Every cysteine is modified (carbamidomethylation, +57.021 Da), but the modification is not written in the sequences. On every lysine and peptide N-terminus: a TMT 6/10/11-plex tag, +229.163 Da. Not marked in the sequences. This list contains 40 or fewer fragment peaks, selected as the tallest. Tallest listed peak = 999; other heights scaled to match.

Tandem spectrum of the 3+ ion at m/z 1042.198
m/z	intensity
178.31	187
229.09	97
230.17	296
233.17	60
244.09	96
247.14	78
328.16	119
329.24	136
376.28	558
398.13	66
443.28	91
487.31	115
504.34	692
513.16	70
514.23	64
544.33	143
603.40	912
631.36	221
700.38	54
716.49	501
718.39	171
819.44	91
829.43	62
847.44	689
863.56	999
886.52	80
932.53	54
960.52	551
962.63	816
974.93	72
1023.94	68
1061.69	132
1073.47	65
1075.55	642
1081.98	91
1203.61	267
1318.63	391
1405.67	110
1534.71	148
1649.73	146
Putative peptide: VNTSSELDQDSEDGENNVVFIVQK
ID confidence: 0.99
Other candidates: none
Explained intensity: 92%
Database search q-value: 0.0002
Protein: Probable methyltransferase PMT8 (At1g04430, Q940J9)
Observed mass: 3123.572 Da
Stretches of unproven order: G14-N17
Ion assignments:
229.09 → internal NN
230.17 → intact tag
244.09 → internal DQ
247.14 → internal VF
328.16 → internal NNV
329.24 → b1+
376.28 → y1+
443.28 → b2+
487.31 → y2-NH3+
504.34 → y2+
544.33 → b3+
603.40 → y3+
631.36 → b4+
700.38 → b5-H2O+
716.49 → y4+
718.39 → b5+
819.44 → a6+
829.43 → b6-H2O+
847.44 → b6+
863.56 → y5+
932.53 → a7+
960.52 → b7+
962.63 → y6+
1061.69 → y7+
1075.55 → b8+
1203.61 → b9+
1318.63 → b10+
1405.67 → b11+
1534.71 → b12+
1649.73 → b13+

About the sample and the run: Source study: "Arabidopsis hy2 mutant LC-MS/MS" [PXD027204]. Taxon: Arabidopsis thaliana. Experimental condition: strain: Col-4; material: seedlings; genotype: wild type; medium: half-strength Murashige and Skoog, 1% sucrose, agar; fraction: 5. Peptides were produced with trypsin as the protease. Measured on Orbitrap Fusion Lumos (HCD).